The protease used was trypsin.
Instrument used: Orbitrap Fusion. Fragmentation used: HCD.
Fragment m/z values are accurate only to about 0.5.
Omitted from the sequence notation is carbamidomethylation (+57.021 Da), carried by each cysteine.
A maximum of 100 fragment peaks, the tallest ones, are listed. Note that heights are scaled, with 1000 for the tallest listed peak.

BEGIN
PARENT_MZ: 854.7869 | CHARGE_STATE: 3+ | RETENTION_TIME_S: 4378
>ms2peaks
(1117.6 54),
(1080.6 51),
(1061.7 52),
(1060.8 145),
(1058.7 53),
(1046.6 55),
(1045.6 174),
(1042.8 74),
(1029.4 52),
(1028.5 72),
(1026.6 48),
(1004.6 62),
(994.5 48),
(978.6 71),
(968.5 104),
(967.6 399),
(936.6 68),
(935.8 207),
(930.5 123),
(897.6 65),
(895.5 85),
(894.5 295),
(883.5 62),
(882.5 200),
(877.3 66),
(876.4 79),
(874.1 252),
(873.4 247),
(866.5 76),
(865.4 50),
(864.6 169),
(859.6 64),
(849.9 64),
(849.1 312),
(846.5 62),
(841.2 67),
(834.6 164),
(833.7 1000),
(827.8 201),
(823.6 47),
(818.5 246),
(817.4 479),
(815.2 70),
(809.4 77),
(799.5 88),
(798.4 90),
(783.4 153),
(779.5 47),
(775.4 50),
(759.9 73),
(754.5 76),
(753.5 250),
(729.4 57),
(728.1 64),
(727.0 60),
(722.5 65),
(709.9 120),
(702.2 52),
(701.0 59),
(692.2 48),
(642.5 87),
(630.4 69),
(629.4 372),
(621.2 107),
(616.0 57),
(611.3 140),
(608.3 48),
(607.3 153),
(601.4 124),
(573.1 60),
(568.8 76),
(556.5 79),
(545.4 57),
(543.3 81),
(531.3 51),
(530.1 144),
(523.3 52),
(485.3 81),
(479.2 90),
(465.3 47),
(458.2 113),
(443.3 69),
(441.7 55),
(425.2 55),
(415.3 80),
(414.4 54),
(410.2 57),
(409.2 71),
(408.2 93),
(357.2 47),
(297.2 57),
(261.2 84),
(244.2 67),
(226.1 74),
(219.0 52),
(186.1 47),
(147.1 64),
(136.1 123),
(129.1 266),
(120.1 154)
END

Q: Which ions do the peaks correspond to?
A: y1 +K at 147.1, y2 +N at 261.2, y3 +M(+15.99) at 408.2, y4 +A at 479.2, y6 +GA at 607.3, y8 +PI at 817.4, y9 +L at 930.5, y10 +K at 1058.7, y14++ at 709.9, y19++ at 967.6, y21++ +SV at 1060.8, b2 +KG at 186.1, b5 +GTV at 443.3, b7 +SV at 629.4, b9 +PG at 783.4, b10 +V at 882.5, b11 +Y at 1045.6, b13++ +VG at 601.4, b18++ at 873.4, b20++ +PI at 978.6, y1-H2O at 129.1, y2-NH3 at 244.2, b5-H2O at 425.2, b7-H2O at 611.3, b11-NH3 at 1028.5, y10++ or b6 at 530.1, b18-H2O++ or b10-H2O at 864.6, parent-H2O+++ at 849.1, immonium Y at 136.1, y6 iso1 at 608.3, b7 iso1 at 630.4, y8 iso1 at 818.5, b10 iso1 at 883.5, b11-NH3 iso1 at 1029.4, b11 iso1 at 1046.6

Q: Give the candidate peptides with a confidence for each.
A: KGGTVSVPGVYVGMGDKLPIGAAM(+15.99)NK
Est. probability: 99%

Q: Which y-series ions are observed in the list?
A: y1, y2, y3, y4, y6, y8, y9, y10, y14, y19 and y21.

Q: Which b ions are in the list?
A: b2, b5, b7, b9, b10, b11, b13, b18 and b20.

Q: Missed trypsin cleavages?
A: 2; cleavage was missed after K1 and K17.

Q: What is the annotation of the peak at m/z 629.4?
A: m/z 629.4, ion b7, the first 7 residues (KGGTVSV), charge 1+.